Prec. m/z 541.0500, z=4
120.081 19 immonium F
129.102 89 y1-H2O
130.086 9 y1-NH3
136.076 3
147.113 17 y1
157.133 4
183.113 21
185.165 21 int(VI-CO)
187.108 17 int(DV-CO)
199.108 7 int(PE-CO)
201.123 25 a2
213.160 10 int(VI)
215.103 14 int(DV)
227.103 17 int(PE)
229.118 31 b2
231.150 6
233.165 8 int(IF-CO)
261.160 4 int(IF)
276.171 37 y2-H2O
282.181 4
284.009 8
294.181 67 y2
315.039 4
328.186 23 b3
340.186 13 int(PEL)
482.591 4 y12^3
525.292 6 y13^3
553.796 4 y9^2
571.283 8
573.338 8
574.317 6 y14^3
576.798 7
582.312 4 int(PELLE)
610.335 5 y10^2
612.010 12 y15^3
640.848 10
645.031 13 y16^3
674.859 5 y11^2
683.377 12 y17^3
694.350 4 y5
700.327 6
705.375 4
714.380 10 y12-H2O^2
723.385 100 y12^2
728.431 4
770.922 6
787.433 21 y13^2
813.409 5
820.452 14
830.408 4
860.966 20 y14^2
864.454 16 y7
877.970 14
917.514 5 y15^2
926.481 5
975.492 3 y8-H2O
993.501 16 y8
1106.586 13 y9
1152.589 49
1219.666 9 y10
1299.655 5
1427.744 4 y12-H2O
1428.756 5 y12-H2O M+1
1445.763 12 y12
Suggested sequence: LDVIFKPELLEGIREDFK, 90%
Chemical formula: C101H161N23O29 | Theoretical neutral mass: 2160.1831 Da | Intensity explained: 79% | Bond coverage: 14 of 17 | From protein: Xaa-Arg dipeptidase (PM20D2, Q8IYS1) | Protein positions: 406-423 | Species: Homo sapiens | Measured neutral mass: 2160.171 Da | Stretches of unproven order: G12-I13, R14-D16

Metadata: Biological source: Homo sapiens. The technique used to fragment the peptides was HCD.